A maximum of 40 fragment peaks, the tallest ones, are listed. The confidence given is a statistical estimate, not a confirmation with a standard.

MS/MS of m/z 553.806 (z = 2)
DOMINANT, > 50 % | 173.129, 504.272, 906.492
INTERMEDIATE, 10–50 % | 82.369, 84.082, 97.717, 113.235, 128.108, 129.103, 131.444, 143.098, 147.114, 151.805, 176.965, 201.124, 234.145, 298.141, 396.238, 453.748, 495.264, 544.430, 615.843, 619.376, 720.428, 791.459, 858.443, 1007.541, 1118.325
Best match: VTDATSKVASK
Reliability: very strong
Close rivals: none found
Modifications: none
Share of listed intensity explained: 77%
Bonds covered: 7 of 10
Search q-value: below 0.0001
Order not fixed by the main ion series: S6-A9
Peaks accounted for: 84.082 -> imm(K-NH3), 129.103 -> y1-H2O, 147.114 -> y1, 173.129 -> a2, 201.124 -> b2, 234.145 -> y2, 298.141 -> b3-H2O, 396.238 -> y8^2+, 453.748 -> y9^2+, 495.264 -> y10-H2O^2+, 504.272 -> y10^2+, 619.376 -> y6, 720.428 -> y7, 791.459 -> y8, 906.492 -> y9, 1007.541 -> y10

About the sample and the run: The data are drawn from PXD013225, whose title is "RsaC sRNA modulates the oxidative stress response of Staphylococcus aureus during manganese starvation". The specimen is from Staphylococcus aureus. The study examines how the atypical small RNA RsaC of Staphylococcus aureus controls the oxidative stress response, manganese import and nutritional immunity. Label-free proteomics compared cytoplasmic proteins of tested strains grown for 6 h in BHI or in manganese-depleted (chelex-treated) BHI with or without added MnCl2. Sample details: material: cytoplasmic proteins; method: label-free nanoLC-MS/MS. Proteolysis was carried out with trypsin.